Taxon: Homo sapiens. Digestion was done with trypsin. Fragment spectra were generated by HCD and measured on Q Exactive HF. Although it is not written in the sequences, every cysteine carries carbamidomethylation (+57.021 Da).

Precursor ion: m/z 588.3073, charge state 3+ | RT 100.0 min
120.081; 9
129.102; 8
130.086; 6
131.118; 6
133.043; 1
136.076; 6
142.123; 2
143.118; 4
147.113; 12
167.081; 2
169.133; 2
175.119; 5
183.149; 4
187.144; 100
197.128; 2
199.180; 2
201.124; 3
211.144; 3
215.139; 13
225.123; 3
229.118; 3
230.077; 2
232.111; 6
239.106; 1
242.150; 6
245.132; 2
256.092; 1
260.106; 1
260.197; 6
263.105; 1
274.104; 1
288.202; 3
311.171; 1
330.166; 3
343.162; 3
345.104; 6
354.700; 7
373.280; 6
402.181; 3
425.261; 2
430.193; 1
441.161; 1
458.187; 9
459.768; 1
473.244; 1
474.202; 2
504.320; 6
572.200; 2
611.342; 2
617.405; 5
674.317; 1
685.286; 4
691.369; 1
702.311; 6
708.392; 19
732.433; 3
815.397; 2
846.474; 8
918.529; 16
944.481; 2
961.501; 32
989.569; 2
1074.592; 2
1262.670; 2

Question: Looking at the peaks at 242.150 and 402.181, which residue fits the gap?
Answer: For a gap of 160.031, the match is cysteine (C) with carbamidomethylation, with residue mass 160.031.

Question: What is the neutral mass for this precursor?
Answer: In daltons, 1761.900, from (m/z − 1.00728) × 3.

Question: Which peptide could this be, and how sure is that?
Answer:
1. LQCVGDTAPLPWHIR (secure, 99%)

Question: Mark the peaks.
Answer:
ion	m/z
y1 +R	175.119
y2 +I	288.202
y3 +H	425.261
y4 +W	611.342
y5 +P	708.392
y5++	354.700
y7 +PL	918.529
y7++	459.768
y8 +A	989.569
y11 +GDT	1262.670
b2 +LQ	242.150
b3 +C	402.181
y5-NH3	691.369
b2-NH3	225.123
immonium C(cam)	133.043

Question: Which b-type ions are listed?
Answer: b2 and b3.

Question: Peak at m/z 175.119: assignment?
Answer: For m/z 175.119, the assignment is y1: the last residue (R), charge 1+.

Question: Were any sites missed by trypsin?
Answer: No missed cleavages.

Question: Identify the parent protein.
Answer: Interleukin-1 receptor-associated kinase 3 (IRAK3, Q9Y616), residues 253 to 267.